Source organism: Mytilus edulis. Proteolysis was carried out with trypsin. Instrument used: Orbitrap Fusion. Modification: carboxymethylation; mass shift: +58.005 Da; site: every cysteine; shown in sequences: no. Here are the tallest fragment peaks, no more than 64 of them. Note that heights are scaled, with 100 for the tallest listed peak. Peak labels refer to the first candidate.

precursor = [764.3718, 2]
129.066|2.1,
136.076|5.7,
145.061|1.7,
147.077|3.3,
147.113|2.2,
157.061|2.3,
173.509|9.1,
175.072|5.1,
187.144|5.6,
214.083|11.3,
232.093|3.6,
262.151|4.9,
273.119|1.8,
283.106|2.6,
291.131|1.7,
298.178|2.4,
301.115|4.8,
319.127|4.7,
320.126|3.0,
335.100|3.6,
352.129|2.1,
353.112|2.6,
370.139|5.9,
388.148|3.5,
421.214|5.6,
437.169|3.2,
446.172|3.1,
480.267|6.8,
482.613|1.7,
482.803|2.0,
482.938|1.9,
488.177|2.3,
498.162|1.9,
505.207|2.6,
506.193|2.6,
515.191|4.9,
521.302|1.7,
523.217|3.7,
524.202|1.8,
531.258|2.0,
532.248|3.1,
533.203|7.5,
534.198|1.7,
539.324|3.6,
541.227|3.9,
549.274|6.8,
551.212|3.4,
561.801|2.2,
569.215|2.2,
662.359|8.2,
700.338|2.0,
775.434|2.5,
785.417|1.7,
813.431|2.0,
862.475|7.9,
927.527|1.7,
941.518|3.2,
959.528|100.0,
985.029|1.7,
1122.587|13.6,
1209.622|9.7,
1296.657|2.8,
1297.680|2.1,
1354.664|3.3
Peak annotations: 147.113 -> y1 | 421.214 -> y3 | 549.274 -> y4 | 662.359 -> y5 | 775.434 -> y6 | 862.475 -> y7 | 959.528 -> y8 | 480.267 -> y8(2+) | 1122.587 -> y9 | 561.801 -> y9(2+) | 1209.622 -> y10 | 1296.657 -> y11 | 175.072 -> b2 | 232.093 -> b3 | 319.127 -> b4 | 569.215 -> b6 | 531.258 -> y4-H2O | 532.248 -> y4-NH3 | 941.518 -> y8-H2O | 157.061 -> b2-H2O | 214.083 -> b3-H2O | 301.115 -> b4-H2O | 388.148 -> b5-H2O | 551.212 -> b6-H2O | 147.077 -> a2 | 291.131 -> a4 | 541.227 -> a6 | 145.061 -> internal SG | 298.178 -> internal PSL | 539.324 -> internal PSLLQ | 700.338 -> internal PSLLQC | 136.076 -> imm. Y
Likeliest peptide: SSGSSYPSLLQCLK
ID confidence: 0.99
Other possibilities: -
PTMs: only the fixed ones | Monoisotopic mass: 1526.7287 Da | Error: +0.3 ppm | Cleavages seen: 11 of 13 | Source protein: Trypsin (P00761) | Protein positions: 134-147 | Species: Sus scrofa | Observed mass: 1526.729 Da | Residues whose order the peaks leave open: C12-L13